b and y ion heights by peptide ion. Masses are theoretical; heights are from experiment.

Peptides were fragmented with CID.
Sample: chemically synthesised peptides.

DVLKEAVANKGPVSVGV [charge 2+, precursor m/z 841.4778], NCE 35
274.176 1 y3
328.187 8 b3
361.208 6 y4
456.282 9 b4
460.277 1 y5
464.267 1 y10++
534.806 1 b10++
549.319 1 y12++
557.329 15 y6
563.317 1 b11++
585.324 22 b5
614.351 27 y7
656.361 39 b6
661.377 32 b13++
677.888 28 y14++
704.893 21 b14++
734.430 18 y15++
742.446 28 y8
754.428 64 b15++
755.430 100 b7
782.938 19 b16++
783.964 20 y16++
826.467 40 b8
856.489 40 y9
927.526 88 y10
940.510 24 b9
1026.594 40 y11
1068.605 44 b10
1097.631 44 y12
1125.626 19 b11
1222.679 3 b12
1226.674 39 y13
1321.747 39 b13
1354.769 7 y14
1408.779 3 b14
1467.853 1 y15
1507.848 1 b15

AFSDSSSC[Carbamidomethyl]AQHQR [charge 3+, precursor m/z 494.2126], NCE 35
175.119 1 y1
219.113 10 b2
220.622 1 y3++
303.178 1 y2
306.145 1 b3
320.170 1 y5++
400.185 1 y6++
421.172 2 b4
440.236 1 y3
443.701 1 y7++
487.217 1 y8++
508.204 1 b5
530.733 5 y9++
568.295 1 y4
588.247 7 y10++
595.236 1 b6
631.763 100 y11++
639.332 1 y5
653.759 6 b12++
682.268 1 b7
705.297 3 y12++
913.336 1 b9
1178.453 1 b11

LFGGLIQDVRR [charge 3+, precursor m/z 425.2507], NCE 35
166.114 1 y2++
175.119 1 y1
215.648 1 y3++
261.160 10 b2
273.161 1 y4++
318.181 1 b3
331.220 1 y2
337.191 1 y5++
375.203 1 b4
393.733 2 y6++
430.288 1 y3
450.275 1 y7++
478.785 2 y8++
488.287 1 b5
507.296 100 y9++
545.315 1 y4
550.317 1 b10++
580.830 18 y10++
601.371 1 b6
673.374 1 y5
729.429 1 b7
844.456 1 b8

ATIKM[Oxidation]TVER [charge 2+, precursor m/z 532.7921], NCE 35
173.092 3 b2
175.119 21 y1
281.157 1 b5++
286.176 4 b3
304.162 9 y2
326.160 1 y5++
381.215 8 b7++
390.208 52 y6++
403.230 9 y3
414.271 5 b4
446.750 95 y7++
497.273 30 y8++
504.278 38 y4
561.307 8 b5
651.313 100 y5
662.354 2 b6
761.423 7 b7
779.408 48 y6
890.465 15 b8
892.492 15 y7

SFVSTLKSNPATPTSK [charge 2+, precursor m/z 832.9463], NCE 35
234.145 1 y2
235.108 2 b2
334.176 6 b3
335.193 4 y3
408.217 1 y8++
421.208 3 b4
432.245 80 y4
515.780 8 y10++
522.256 2 b5
531.285 1 b10++
533.293 19 y5
566.803 1 b11++
572.322 6 y11++
604.330 4 y6
617.327 17 b12++
622.846 8 y12++
635.340 9 b6
665.854 2 b13++
666.362 29 y13++
701.383 61 y7
715.896 30 y14++
716.378 30 b14++
759.894 2 b15++
763.435 4 b7
789.430 5 y15++
815.426 50 y8
850.467 12 b8
902.458 100 y9
964.510 31 b9
1030.553 77 y10
1061.563 3 b10
1132.600 12 b11
1143.637 29 y11
1233.647 66 b12
1244.684 15 y12
1330.700 1 b13
1331.717 23 y13
1430.785 3 y14
1431.748 6 b14
1518.780 3 b15

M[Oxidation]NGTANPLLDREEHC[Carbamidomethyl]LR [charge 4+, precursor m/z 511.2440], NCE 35
175.119 2 y1
262.086 7 b2
288.203 1 y2
293.150 3 y4++
319.107 4 b3
333.831 11 y7+++
357.671 11 y5++
372.173 5 y8+++
409.868 1 y9+++
448.234 8 y3
479.914 75 y11+++
491.192 91 b5
500.243 9 y7++
517.928 14 y12+++
532.247 4 b14+++
541.607 22 y13+++
557.757 26 y8++
575.290 16 y14+++
585.293 15 y4
585.591 15 b15+++
594.297 55 y15+++
600.296 5 b11++
605.235 17 b6
614.299 100 y9++
623.286 11 b16+++
664.817 19 b12++
670.841 8 y10++
702.288 6 b7
714.335 2 y5
719.367 29 y11++
776.388 8 y12++
797.868 1 b14++
811.907 5 y13++
815.372 3 b8
843.378 1 y6
890.942 1 y15++
928.456 1 b9
934.425 1 b16++
1043.483 1 b10

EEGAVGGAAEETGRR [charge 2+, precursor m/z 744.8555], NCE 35
259.092 1 b2
316.114 2 b3
331.220 1 y2
387.151 2 b4
388.242 1 y3
409.709 1 y7++
445.228 3 y8++
473.739 5 y9++
486.219 1 b5
489.289 17 y4
502.249 11 y10++
543.241 3 b6
551.784 9 y11++
587.302 6 y12++
600.262 5 b7
615.813 100 y13++
618.332 14 y5
671.299 19 b8
680.334 75 y14++
747.374 1 y6
818.411 3 y7
871.379 4 b10
889.449 1 y8
946.470 3 y9
1000.422 3 b11
1003.492 8 y10
1101.469 1 b12
1102.560 2 y11
1158.491 1 b13
1173.597 1 y12
1230.619 1 y13
1314.592 14 b14

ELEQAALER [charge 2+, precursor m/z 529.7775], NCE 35
175.119 12 y1
243.134 7 b2
280.164 1 y5++
304.162 67 y2
344.193 8 y6++
372.177 5 b3
408.714 18 y7++
417.246 100 y3
465.256 3 y8++
488.283 89 y4
500.235 5 b4
559.320 66 y5
571.272 10 b5
642.309 8 b6
687.378 35 y6
755.393 6 b7
816.421 29 y7
884.436 5 b8
929.505 1 y8

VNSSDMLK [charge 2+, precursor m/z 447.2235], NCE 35
147.113 6 y1
214.119 34 b2
260.197 6 y2
297.152 1 y5++
301.151 5 b3
388.183 3 b4
391.237 4 y3
397.689 3 y7++
503.210 3 b5
506.264 5 y4
593.296 10 y5
634.250 7 b6
680.328 100 y6
747.334 10 b7
794.371 18 y7

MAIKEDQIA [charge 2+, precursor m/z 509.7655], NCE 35
203.085 17 b2
203.139 17 y2
287.157 1 b5++
316.169 11 b3
331.198 1 y3
344.670 1 b6++
352.185 1 y6++
408.700 33 b7++
408.727 33 y7++
444.245 4 y8++
444.264 4 b4
446.225 1 y4
465.242 92 b8++
573.307 2 b5
575.267 1 y5
688.333 4 b6
703.362 10 y6
816.392 100 b7
816.446 100 y7
887.483 5 y8
929.476 2 b8

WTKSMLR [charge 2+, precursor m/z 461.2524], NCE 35
175.119 6 y1
252.134 1 b4++
288.134 23 b2
288.203 23 y2
317.655 24 b5++
317.689 24 y5++
368.213 11 y6++
374.197 4 b6++
416.229 5 b3
419.243 10 y3
503.261 3 b4
506.276 76 y4
634.302 100 b5
634.370 100 y5
735.418 31 y6
747.386 7 b6

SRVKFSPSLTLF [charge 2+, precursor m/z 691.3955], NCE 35
244.140 5 b2
279.170 5 y2
343.209 4 b3
353.206 1 b6++
380.218 2 y3
445.248 1 b8++
471.304 11 b4
501.790 15 b9++
520.295 1 y9++
552.314 34 b10++
569.829 1 y10++
580.334 1 y5
608.856 100 b11++
618.372 27 b5
647.880 1 y11++
677.387 15 y6
705.404 15 b6
764.419 7 y7
802.457 4 b7
889.489 5 b8
911.487 2 y8
1002.573 26 b9
1039.582 2 y9
1103.621 9 b10
1138.651 2 y10
1216.705 1 b11
1294.752 1 y11

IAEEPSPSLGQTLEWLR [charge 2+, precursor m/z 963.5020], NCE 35
288.203 2 y2
314.171 2 b3
443.214 14 b4
474.282 13 y3
540.266 2 b5
558.314 1 y9++
601.830 1 y10++
603.325 15 y4
627.298 8 b6
650.356 26 y11++
693.872 3 y12++
716.409 8 y5
724.351 2 b7
742.399 100 y13++
806.920 12 y14++
811.383 4 b8
817.457 14 y6
871.441 12 y15++
906.960 8 y16++
924.467 17 b9
945.515 12 y7
981.489 2 b10
1002.537 48 y8
1109.547 7 b11
1115.621 12 y9
1202.653 5 y10
1210.595 3 b12
1299.706 61 y11
1323.679 7 b13
1386.738 10 y12
1452.722 10 b14
1483.790 94 y13
1612.833 4 y14
1638.801 4 b15
1741.875 1 y15
1751.885 8 b16
1812.913 1 y16